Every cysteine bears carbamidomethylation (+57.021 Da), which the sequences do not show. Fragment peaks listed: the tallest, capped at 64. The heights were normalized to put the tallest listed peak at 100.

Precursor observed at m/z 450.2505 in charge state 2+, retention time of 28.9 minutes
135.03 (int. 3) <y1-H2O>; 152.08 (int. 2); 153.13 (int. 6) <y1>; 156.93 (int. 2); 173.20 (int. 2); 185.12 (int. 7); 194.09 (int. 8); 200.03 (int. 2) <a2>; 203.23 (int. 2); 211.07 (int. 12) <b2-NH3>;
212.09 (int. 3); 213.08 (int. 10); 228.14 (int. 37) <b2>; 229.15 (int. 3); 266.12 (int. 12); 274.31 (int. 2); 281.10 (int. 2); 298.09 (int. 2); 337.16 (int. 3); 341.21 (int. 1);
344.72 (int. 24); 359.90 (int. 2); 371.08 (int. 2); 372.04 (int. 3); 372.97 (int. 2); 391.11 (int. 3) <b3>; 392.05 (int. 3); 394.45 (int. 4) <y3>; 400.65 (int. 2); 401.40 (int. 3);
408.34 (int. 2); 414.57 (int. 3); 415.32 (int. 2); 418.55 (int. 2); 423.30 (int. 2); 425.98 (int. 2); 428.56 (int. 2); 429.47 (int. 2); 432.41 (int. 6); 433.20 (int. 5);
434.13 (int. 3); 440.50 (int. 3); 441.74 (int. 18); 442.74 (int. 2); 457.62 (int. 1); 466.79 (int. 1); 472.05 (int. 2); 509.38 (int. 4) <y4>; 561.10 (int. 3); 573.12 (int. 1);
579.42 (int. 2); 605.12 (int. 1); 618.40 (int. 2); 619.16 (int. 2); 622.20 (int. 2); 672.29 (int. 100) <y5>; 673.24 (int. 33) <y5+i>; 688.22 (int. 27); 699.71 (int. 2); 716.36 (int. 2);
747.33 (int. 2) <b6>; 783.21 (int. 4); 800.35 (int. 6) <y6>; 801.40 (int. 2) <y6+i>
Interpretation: VQYDLQK[Label:13C(6)] (0.99)
Mods: a heavy SILAC label on K7
Formula: C34[13C]6H64N10O13
Monoisotopic mass: 898.4856 Da
Bond coverage: 5 of 6
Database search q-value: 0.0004
Protein's organism: Mus musculus
Precursor neutral mass: 898.486 Da

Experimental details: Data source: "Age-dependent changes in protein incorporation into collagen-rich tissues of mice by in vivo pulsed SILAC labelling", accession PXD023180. Origin (species): Mus musculus. Recorded for this sample: treatment: pulsed SILAC heavy lysine diet. The sample was digested using trypsin. Fragmented by CID. Expect fragment mass errors of up to 0.5 m/z.